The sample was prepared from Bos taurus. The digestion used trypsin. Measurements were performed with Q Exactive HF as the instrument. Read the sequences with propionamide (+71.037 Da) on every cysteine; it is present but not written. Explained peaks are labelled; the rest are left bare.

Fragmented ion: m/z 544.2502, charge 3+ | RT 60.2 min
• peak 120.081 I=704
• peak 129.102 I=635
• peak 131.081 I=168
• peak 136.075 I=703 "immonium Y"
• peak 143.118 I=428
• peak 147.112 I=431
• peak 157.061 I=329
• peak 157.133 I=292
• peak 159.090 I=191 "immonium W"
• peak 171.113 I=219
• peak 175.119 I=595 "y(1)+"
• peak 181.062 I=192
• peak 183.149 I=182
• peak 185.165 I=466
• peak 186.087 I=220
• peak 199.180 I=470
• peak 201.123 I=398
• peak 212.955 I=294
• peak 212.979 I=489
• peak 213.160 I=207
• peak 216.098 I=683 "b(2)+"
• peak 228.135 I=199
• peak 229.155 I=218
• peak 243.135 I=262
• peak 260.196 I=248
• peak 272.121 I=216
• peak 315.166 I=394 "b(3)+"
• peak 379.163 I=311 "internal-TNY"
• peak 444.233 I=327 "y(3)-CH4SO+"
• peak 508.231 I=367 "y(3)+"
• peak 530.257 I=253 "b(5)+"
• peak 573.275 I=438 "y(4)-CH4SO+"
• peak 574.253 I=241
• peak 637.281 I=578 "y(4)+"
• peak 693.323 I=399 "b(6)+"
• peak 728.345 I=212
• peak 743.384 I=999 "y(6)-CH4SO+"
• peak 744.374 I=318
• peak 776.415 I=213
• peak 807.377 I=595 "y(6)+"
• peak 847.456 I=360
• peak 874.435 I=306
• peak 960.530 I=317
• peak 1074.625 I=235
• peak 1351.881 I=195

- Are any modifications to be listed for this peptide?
  Yes, list oxidation on M12.

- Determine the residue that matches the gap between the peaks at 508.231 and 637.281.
  The residue mass of glutamate (E) is 129.043, which matches the gap of 129.050.

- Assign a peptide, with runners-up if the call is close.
  SQVTNYMGIEWM(ox)R (prob. 99%)

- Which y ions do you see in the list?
  y1, y3, y4 and y6.

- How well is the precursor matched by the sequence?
  By calculation the m/z is 544.2499, which means an error of +0.5 ppm.

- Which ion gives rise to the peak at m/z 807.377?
  At m/z 807.377 the ion is y(6)+, which denotes the last 6 residues (GIEWMR), charge 1+.

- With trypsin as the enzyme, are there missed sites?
  There are none.